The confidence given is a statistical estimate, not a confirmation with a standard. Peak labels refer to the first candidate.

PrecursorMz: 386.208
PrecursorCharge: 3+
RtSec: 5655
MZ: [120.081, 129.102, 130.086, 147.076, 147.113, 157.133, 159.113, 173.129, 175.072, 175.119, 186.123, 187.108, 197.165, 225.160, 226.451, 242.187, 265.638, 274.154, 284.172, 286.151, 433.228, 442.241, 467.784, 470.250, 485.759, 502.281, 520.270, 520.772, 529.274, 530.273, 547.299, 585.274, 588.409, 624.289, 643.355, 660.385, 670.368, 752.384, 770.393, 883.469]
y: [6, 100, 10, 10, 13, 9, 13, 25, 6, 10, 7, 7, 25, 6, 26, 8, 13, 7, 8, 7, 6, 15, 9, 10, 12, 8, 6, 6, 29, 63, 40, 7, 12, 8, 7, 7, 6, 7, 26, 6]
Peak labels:
ion	m/z
y1-H2O	129.102
y1-NH3	130.086
y1	147.113
a2	159.113
b2	187.108
y2	284.172
y7 2+	442.241
y3	470.250
y8 2+	485.759
y9-H2O 2+	520.270
y9-H2O 2+ M+1	520.772
y9 2+	529.274
y4	585.274
y6-H2O	752.384
y6	770.393
y7	883.469
What it could be:
1. VSSLGKDWHK (confidence 99%)
Modified residues: none
Chemical formula: C52H81N15O15
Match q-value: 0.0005
Neutral mass: 1155.602 Da
Residues the ladder does not order: G5-K6

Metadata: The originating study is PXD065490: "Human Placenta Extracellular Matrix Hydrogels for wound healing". The sample comes from Homo sapiens. Experimental condition: material: decellularized placental extracellular matrix. Proteins were proteolysed with trypsin. Recorded on Orbitrap Exploris 480.